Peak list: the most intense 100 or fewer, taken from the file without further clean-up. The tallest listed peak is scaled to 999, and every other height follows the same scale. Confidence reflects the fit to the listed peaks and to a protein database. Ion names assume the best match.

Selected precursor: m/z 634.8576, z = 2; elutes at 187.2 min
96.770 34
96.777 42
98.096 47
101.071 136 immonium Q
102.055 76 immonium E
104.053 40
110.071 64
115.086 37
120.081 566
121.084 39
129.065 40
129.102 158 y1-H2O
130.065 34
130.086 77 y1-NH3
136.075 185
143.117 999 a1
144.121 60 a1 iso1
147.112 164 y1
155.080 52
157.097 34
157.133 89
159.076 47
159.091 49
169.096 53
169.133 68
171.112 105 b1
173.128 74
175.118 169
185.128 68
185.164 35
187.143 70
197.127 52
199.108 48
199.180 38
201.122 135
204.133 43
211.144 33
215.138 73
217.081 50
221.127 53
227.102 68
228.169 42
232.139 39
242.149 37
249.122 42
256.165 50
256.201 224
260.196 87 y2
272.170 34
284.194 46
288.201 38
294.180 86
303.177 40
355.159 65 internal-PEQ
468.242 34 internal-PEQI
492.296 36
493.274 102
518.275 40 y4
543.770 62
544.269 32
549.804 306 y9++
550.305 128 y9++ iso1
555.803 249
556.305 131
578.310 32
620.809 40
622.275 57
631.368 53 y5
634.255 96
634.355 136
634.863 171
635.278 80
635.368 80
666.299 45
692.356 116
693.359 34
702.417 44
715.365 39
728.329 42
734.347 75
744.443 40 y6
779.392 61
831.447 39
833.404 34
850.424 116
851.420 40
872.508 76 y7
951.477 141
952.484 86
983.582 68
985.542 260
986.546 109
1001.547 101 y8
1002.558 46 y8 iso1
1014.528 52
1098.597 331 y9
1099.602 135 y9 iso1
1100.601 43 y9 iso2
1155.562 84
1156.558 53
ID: [Carbamidomethyl]-LPEQILEELK 0.90
Mods: carbamidomethylation on the N-terminus; Elemental formula: C57H97N13O19; Theoretical neutral mass: 1267.7024 Da; Cleavages seen: 8 of 9; Observed mass: 1267.701 Da

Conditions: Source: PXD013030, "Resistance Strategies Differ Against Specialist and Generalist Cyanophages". The sample: organism: Synechococcus; treatment: cyanophage infection. The digest was prepared with trypsin. Acquired on Q Exactive with HCD.